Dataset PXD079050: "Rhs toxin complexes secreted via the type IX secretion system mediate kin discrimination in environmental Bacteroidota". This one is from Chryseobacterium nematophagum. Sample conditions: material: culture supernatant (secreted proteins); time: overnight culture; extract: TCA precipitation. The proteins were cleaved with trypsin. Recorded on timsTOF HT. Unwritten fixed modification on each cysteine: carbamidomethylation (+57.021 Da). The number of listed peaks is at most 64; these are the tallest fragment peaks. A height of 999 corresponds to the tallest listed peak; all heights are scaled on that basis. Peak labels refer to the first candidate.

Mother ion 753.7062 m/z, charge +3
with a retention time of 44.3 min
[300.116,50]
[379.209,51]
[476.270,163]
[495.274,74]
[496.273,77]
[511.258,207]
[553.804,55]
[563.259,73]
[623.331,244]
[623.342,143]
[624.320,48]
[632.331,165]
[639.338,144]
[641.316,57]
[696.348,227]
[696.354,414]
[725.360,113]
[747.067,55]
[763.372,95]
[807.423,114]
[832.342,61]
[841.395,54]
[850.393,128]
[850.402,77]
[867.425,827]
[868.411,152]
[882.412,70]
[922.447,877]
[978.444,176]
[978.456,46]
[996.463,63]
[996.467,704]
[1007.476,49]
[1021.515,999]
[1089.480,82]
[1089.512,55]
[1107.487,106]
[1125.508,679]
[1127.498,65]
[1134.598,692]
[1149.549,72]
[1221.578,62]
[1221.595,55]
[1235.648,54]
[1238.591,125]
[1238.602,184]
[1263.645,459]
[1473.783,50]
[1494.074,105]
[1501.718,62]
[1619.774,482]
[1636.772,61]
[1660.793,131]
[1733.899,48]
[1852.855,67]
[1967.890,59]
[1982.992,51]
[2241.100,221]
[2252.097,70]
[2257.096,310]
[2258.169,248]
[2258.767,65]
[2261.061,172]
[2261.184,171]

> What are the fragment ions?
- b9, 1021.515
- b8, 922.447
- y8, 867.425
- b10, 1134.598
- y10, 1125.508
- b11, 1263.645
- y6, 696.354
- b5, 623.331
- b9^2, 511.258
- b11^2, 632.331
- y4, 476.270
- y5, 639.338
- y8-17, 850.393
- y11, 1238.591
- b7, 807.423
- b13^2, 725.360
- y10-18, 1107.487
- b4, 495.274
- y10^2, 563.259
- b17-18, 1852.855
- y9, 996.463
- y11-17, 1221.578
- y15, 1636.772
- internal PSDVLE, 641.316
- a11, 1235.648
- internal HIQ, 379.209
- y9-18, 978.456

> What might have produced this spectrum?
MIHIQPSDVLEEGNGYSLEK (almost certain, 99%)

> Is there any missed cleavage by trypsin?
No, none.

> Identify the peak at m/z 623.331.
The signal at m/z 623.331 is annotated b5: the first 5 residues (MIHIQ), charge 1+.

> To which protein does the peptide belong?
Thioredoxin family protein (D1632_11995, A0A3M7L6J4), residues 158 to 177.